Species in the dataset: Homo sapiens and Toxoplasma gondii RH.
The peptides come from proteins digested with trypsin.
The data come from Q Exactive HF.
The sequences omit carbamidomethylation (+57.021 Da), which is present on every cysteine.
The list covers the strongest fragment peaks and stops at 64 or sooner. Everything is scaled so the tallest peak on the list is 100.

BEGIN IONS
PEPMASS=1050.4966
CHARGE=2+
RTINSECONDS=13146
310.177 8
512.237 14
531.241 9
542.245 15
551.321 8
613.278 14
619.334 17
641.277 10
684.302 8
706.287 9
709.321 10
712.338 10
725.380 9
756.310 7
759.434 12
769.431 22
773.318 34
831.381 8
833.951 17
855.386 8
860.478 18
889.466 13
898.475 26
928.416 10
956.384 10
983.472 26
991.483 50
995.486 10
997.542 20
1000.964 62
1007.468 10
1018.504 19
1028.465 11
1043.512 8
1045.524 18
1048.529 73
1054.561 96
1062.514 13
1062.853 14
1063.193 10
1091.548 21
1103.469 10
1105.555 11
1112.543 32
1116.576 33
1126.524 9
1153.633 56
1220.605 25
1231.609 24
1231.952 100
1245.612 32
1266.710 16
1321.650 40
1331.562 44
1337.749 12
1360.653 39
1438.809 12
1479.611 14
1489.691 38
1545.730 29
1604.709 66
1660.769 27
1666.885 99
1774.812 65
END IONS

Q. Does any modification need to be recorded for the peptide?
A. No, nothing to report.

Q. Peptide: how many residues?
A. Peptide length = 18 residues.

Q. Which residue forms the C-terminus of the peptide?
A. That is lysine (K).

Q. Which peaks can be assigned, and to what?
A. 310.177 y2 +YK; 551.321 y4 +QL; 769.431 y6 +FA; 898.475 y7 +E; 1045.524 y8 +F; 1116.576 y9 +A; 1245.612 y10 +E; 1360.653 y11 +D; 1489.691 y12 +E; 1604.709 y13 +D; 1774.812 y15 +GL; 1000.964 y17(2+) +PE; 855.386 b8; 1331.562 b12; 512.237 int PEGLD; 641.277 int PEGLDE

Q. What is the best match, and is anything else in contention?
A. VPEGLDEDEAFEFAQLYK
Reliability: very high
Also possible: -

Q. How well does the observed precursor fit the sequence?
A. With a calculated m/z of 1050.4940, the error comes to +2.4 ppm.

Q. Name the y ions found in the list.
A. y2, y4, y6, y7, y8, y9, y10, y11, y12, y13, y15 and y17.

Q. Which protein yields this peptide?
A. MIF4G domain-containing protein (BN1205_016290, B9Q5H6, Toxoplasma gondii), residues 2192 to 2209.

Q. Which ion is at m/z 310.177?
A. The signal at m/z 310.177 is annotated y2: the last 2 residues (YK), charge 1+.